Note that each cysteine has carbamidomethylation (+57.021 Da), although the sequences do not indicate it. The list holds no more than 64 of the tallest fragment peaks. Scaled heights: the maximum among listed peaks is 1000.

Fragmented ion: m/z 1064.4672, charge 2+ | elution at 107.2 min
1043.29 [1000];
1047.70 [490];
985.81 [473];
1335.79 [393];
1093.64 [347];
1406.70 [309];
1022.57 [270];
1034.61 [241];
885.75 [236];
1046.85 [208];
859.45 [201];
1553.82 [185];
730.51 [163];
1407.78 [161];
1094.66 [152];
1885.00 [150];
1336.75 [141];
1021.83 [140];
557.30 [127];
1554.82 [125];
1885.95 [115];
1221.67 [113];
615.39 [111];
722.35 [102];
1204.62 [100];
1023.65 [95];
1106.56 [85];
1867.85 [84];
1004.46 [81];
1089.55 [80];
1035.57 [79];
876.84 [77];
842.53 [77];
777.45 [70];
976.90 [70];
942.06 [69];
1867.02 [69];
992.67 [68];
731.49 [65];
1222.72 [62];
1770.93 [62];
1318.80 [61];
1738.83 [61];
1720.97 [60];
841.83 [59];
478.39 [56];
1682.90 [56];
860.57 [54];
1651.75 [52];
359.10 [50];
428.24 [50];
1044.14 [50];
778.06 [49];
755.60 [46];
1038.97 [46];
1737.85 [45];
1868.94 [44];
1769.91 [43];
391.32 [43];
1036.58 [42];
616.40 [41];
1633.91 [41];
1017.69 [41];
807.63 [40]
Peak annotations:
391.32 → y3
478.39 → y4
615.39 → y5
730.51 → y6
859.45 → y7
1022.57 → y8
1093.64 → y9
1221.67 → y10
1335.79 → y11
1406.70 → y12
1553.82 → y13
777.45 → y13^2+
1682.90 → y14
1769.91 → y15
885.75 → y15^2+
942.06 → y16^2+
985.81 → y17^2+
722.35 → b6
1035.57 → b9
1106.56 → b10
1737.85 → b15
1885.00 → b16
1004.46 → y8-H2O
1204.62 → y10-NH3
1318.80 → y11-NH3
428.24 → b4-H2O
557.30 → b5-H2O
1089.55 → b10-NH3
616.40 → y5 isotope
731.49 → y6 isotope
860.57 → y7 isotope
1023.65 → y8 isotope
1036.58 → b9 isotope
1094.66 → y9 isotope
1222.72 → y10 isotope
1336.75 → y11 isotope
1407.78 → y12 isotope
1554.82 → y13 isotope
1885.95 → b16 isotope
Proposed peptides: {"[+43.0058]-DSISEFANQAYEDHSFPK": "85%"}
Mass error: +0.8 ppm | Backbone bonds with an ion: 16 of 17 | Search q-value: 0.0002 | Protein match: UPF0346 protein YozE (yozE, O31864) | Organism: Bacillus subtilis | Precursor neutral mass: 2126.920 Da

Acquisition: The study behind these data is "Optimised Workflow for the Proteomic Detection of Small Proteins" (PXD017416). Origin (species): Bacillus subtilis subsp. subtilis str. 168. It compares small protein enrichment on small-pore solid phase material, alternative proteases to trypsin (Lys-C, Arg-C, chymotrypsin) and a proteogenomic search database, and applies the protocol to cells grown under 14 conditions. Experimental condition: strain: 168 trp+; material: cells; extract: Lys-C digest; method: LTQ Orbitrap Elite, CID. Enzyme used for proteolysis: trypsin. Note that fragmentation was by CID. Low-resolution MS/MS; allow 0.5 m/z on fragment masses.